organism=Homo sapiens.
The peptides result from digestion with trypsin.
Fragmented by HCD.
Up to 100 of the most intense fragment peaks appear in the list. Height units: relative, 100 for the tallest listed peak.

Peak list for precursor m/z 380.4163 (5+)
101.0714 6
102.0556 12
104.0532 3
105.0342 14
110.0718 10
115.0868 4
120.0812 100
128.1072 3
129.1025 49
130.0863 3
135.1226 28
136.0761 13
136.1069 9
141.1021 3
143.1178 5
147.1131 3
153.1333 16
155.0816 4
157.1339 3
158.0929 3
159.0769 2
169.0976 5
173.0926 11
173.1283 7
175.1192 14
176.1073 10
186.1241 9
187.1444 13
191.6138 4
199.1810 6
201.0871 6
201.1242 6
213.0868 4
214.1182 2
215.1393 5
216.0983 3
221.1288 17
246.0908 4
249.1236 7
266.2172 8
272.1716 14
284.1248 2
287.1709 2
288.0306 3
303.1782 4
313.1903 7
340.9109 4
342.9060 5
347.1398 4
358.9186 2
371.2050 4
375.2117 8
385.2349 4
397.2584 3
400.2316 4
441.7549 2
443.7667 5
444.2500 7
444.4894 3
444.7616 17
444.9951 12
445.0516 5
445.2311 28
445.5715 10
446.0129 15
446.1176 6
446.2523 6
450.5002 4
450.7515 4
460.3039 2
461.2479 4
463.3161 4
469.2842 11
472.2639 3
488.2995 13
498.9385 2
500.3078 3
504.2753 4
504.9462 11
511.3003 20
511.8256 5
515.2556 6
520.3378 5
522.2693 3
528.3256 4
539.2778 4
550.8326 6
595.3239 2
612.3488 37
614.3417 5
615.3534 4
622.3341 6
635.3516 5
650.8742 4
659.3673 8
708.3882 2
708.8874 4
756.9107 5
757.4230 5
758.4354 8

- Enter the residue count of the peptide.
  It has 17 residues.

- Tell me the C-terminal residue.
  R, arginine.

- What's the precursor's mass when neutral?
  Evaluating 5 × (m/z − 1.00728) gives 1897.045 Da.

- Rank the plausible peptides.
  VTGKPDAETLKVMKQPR, almost certain, 99%

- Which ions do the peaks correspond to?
  immonium Q at 101.07, immonium E at 102.06, immonium M at 104.05, y1-NH3 at 158.09, a2 at 173.13, y1 at 175.12, b2 at 201.12, y2 at 272.17, y6-NH3²⁺ at 371.21, y3 at 400.23, y7²⁺ at 443.77, y8²⁺ at 500.31, y13³⁺ at 504.95, y4-NH3 at 511.30, y4 at 528.33, y9²⁺ at 550.83, y10²⁺ at 615.35, y11²⁺ at 650.87, y5 at 659.37, y12²⁺ at 708.39, y13²⁺ at 756.91, y6 at 758.44

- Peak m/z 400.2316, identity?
  The ion at m/z 400.2316 is y3, corresponding to the last 3 residues (QPR), charge 1+.

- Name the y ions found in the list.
  y1, y2, y3, y4, y5, y6, y7, y8, y9, y10, y11, y12 and y13.

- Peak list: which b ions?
  b2.